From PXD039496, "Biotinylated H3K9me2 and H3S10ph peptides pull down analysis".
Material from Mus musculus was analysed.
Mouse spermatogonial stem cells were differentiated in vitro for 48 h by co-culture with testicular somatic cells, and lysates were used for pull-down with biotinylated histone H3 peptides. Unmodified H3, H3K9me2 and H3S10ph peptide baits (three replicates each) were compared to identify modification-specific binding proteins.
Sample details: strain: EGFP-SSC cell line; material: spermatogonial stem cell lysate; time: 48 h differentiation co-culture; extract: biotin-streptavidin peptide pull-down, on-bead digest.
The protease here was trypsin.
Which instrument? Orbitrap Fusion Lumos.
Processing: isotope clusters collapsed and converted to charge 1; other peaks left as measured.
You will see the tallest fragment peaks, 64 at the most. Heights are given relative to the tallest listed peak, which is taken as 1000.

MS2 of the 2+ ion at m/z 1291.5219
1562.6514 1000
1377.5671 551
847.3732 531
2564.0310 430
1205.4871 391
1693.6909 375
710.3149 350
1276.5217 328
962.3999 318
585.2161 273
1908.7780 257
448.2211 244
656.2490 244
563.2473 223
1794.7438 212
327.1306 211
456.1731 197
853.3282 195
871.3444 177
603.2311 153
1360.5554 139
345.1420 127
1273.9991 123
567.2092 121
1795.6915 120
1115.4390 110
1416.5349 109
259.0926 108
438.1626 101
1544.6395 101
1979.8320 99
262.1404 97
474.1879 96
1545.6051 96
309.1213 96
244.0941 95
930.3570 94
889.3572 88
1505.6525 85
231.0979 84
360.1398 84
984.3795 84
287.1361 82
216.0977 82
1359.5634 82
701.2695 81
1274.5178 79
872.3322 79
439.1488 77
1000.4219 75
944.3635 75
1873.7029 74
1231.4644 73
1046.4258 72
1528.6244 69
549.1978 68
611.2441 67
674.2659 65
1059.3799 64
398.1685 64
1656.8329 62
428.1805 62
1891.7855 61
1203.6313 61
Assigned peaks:
mz,ion
216.0977,a2
231.0979,internal TE
244.0941,b2
259.0926,internal EE
262.1404,y2
287.1361,internal ANT
327.1306,b3-H2O
345.1420,b3
360.1398,internal TEE
448.2211,y3
456.1731,b4-H2O
474.1879,b4
563.2473,y4
585.2161,b5-H2O
603.2311,b5
656.2490,b6-H2O
674.2659,b6
710.3149,y5
847.3732,y6
871.3444,b8-H2O
872.3322,b8-NH3
889.3572,b8
962.3999,y7
1046.4258,y18-NH3^2+
1205.4871,b11
1276.5217,y10
1359.5634,b13-H2O
1360.5554,b13-NH3
1377.5671,b13
1505.6525,y12
1544.6395,y13-H2O
1545.6051,y13-NH3
1562.6514,y13
1693.6909,y14
1794.7438,y15
1891.7855,y16-NH3
1908.7780,y16
1979.8320,y17
Call: ENTEEANTMGQTANEDHFDWDK (confidence 99%)
Modifications: none; Theoretical neutral mass: 2581.0299 Da; Error: -0.3 ppm; Backbone bonds with an ion: 18 of 21; From protein: Scm polycomb group protein like 2 (Scml2, B1AVB2); Protein positions: 55-76; Organism: Mus musculus; Residues the ladder does not order: E1-N2, N14-E15, D21-K22